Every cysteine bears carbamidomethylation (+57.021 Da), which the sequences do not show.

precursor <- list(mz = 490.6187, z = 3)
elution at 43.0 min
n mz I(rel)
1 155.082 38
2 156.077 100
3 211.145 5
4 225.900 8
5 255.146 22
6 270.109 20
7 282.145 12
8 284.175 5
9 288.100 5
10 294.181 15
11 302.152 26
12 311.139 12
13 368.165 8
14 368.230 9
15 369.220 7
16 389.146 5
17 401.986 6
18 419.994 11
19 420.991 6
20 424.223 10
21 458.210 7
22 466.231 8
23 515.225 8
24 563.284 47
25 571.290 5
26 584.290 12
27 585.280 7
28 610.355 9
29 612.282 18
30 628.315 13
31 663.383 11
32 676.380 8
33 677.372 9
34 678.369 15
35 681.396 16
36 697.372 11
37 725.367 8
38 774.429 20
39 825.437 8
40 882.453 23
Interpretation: APVATIGAILPGDFK, 0.90
Monoisotopic mass: 1468.8290 Da | Error: +3.6 ppm | Cleavages seen: 5 of 14 | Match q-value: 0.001 | Neutral mass: 1468.834 Da
Identified fragments: y5 at 563.28, b8 at 681.40, y2 at 294.18, y5^2 at 282.15, b8-18 at 663.38, b7 at 610.36, y4 at 466.23

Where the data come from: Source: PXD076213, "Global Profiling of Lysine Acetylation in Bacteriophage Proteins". The study profiles lysine acetylation across the proteome of the Acinetobacter baumannii phage vB_AbaM_DLP3. It compares purified phage particles with phage-infected host cells sampled 15 minutes after infection, and tests several protein solubilisation methods (urea, RapiGest, deoxycholate) to improve coverage. The proteins underwent trypsin digestion. MS2 spectra: HCD, acquired on Q Exactive HF.